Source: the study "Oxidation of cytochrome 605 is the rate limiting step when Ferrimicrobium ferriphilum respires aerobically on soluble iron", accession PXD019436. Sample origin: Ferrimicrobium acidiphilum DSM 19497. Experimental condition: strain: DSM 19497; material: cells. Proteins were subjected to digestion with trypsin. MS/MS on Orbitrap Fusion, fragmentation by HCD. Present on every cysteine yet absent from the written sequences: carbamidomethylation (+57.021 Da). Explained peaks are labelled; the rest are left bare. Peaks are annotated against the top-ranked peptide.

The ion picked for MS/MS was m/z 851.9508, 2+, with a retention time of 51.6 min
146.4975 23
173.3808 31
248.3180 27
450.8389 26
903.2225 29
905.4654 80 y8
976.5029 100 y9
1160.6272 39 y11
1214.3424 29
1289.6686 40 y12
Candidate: SNVIEALAWLSMAAAR [fairly confident, 90%]
Chemical formula: C75H123N21O22S | Calculated mass: 1701.8872 Da | Precursor mass error: -0.1 ppm | Matched intensity: 61% | Protein match: Chromosome partition protein Smc (smc4, A0A0D8FQF5) | Organism: Ferrimicrobium acidiphilum | Order not fixed by the main ion series: S1-I4, A6-L7, W9-R16